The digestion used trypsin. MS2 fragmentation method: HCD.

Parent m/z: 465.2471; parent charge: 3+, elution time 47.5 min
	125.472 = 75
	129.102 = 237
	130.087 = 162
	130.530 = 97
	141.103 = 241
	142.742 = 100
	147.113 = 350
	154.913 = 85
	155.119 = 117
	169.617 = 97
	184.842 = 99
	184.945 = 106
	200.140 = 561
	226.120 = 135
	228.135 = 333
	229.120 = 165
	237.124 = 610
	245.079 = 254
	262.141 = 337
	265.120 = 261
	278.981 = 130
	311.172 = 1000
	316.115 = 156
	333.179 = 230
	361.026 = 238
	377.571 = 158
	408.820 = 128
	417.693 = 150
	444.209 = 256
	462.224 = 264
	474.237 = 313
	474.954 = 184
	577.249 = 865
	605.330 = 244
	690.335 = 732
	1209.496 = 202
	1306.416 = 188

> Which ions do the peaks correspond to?
- b3-H2O, 311.17
- y5, 577.25
- y6, 690.34
- internal TY-CO, 237.12
- a2, 200.14
- y1, 147.11
- y2, 262.14
- b2, 228.14
- b4-H2O, 474.24
- y4, 462.22
- internal TY, 265.12
- y4-H2O, 444.21
- internal DE, 245.08
- b5, 605.33
- y1-H2O, 129.10
- y3, 333.18
- internal LD, 229.12
- y1-NH3, 130.09
- internal DEA, 316.12

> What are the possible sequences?
NITYLVLDEADK
Assignment confidence: 99%

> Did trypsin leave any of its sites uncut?
No.

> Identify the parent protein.
Probable ATP-dependent RNA helicase DDX43 (DDX43, Q9NXZ2), residues 389 to 400.